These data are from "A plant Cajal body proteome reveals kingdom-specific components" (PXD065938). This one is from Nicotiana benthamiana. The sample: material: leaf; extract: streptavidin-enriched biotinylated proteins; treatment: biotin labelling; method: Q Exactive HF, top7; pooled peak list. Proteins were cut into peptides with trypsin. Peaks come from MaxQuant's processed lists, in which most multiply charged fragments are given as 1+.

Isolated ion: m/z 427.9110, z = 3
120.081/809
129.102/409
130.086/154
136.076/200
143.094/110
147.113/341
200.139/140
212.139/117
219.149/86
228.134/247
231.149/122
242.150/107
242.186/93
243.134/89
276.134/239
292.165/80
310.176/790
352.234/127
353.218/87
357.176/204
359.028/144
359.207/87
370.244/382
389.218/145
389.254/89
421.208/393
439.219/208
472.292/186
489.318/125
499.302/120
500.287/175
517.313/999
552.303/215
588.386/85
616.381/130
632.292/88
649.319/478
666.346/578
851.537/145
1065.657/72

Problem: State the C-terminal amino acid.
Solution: Lysine, i.e. K.

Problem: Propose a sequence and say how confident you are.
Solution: KLQFVNLQ(+0.98)YK
Confidence: 0.99
Alternatives: nothing close

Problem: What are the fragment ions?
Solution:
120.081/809 imm F
129.102/409 y1-H2O
130.086/154 y1-NH3
136.076/200 imm Y
143.094/110 ?
147.113/341 y1
200.139/140 int. NL-CO
212.139/117 ?
219.149/86 ?
228.134/247 int. NL
231.149/122 ?
242.150/107 int. LQ
242.186/93 b2
243.134/89 int. LQ(+0.98)
276.134/239 int. QF
292.165/80 y2-H2O
310.176/790 y2
352.234/127 b3-H2O
353.218/87 b3-NH3
357.176/204 int. NLQ(+0.98)
359.028/144 ?
359.207/87 ?
370.244/382 b3
389.218/145 int. LQF
389.254/89 ?
421.208/393 y3-H2O
439.219/208 y3
472.292/186 ?
489.318/125 a4
499.302/120 b4-H2O
500.287/175 b4-NH3
517.313/999 b4
552.303/215 y4
588.386/85 a5
616.381/130 b5
632.292/88 ?
649.319/478 y5-NH3
666.346/578 y5
851.537/145 ?
1065.657/72 ?

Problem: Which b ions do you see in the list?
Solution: b2, b3, b4 and b5.

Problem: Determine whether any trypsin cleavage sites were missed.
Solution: Missed after K1; count 1.